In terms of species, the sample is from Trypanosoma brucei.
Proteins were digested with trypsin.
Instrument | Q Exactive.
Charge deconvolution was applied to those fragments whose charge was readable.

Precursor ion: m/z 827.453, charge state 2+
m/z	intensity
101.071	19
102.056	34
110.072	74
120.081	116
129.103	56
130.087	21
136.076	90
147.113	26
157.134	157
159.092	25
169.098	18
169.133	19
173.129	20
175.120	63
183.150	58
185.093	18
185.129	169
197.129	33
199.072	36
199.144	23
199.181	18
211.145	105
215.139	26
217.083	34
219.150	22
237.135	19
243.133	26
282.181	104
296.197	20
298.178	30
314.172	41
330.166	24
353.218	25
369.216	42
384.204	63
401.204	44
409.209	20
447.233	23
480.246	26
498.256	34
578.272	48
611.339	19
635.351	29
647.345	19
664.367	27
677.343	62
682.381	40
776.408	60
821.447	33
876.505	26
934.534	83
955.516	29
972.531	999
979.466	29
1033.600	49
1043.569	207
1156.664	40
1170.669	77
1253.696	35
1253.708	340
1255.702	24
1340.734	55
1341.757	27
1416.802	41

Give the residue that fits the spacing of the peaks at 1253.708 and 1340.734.
The spacing comes out at 87.026. That corresponds to serine (S), residue mass 87.032.

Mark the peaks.
E immonium at 102.056, a2 at 157.134, int AP at 169.098, int PV-CO at 169.133, y1 at 175.120, int PL-CO at 183.150, int SP at 185.093, b2 at 185.129, int PV at 197.129, int ES-H2O at 199.072, int VV at 199.144, int PL at 211.145, int LE-CO at 215.139, int ES at 217.083, int LE at 243.133, int PLA at 282.181, int PVV at 296.197, int SPL at 298.178, b3 at 314.172, int LES at 330.166, int SPLA at 369.216, b4 at 401.204, y4 at 447.233, b5-H2O at 480.246, b5 at 498.256, y5 at 578.272, b6 at 611.339, b7-H2O at 664.367, y6 at 677.343, b7 at 682.381, y7 at 776.408, y9 at 972.531, y10 at 1043.569, y11 at 1156.664, y12 at 1253.708, y13 at 1340.734

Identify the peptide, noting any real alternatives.
ALESPLAPVVVMASNR, probability 0.99

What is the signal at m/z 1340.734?
What appears at m/z 1340.734 is y13, namely the last 13 residues (SPLAPVVVMASNR), charge 1+.